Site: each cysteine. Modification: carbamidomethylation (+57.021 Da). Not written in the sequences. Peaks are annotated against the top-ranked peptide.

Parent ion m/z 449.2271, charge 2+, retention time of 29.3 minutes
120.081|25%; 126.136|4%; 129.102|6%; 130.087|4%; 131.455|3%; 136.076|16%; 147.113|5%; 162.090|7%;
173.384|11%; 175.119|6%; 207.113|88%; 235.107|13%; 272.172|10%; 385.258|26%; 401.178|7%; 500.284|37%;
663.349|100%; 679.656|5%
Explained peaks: immonium F = 120.081, immonium Y = 136.076, y1 = 175.119, a2 = 207.113, b2 = 235.107, y2 = 272.172, y3 = 385.258, y4 = 500.284, y5 = 663.349
Candidate: SFYDIPR
Probability: 0.99
Mods: none; Elemental formula: C42H60N10O12; Calculated monoisotopic mass: 896.4392 Da; Explained intensity: 86%; Bonds covered: 5 of 6; From protein: biotin--[biotin carboxyl-carrier protein] ligase (birA, A0A0D8FXV8); Residues: 51-57; Protein's organism: Ferrimicrobium acidiphilum; Neutral mass: 896.440 Da

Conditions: Species: Ferrimicrobium acidiphilum DSM 19497. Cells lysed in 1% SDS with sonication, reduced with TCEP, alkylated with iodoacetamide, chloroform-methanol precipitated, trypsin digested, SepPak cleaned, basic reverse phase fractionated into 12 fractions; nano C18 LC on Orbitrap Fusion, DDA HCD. Experimental condition: strain: DSM 19497; material: cells. Digestion was done with trypsin. Measured on Orbitrap Fusion (HCD).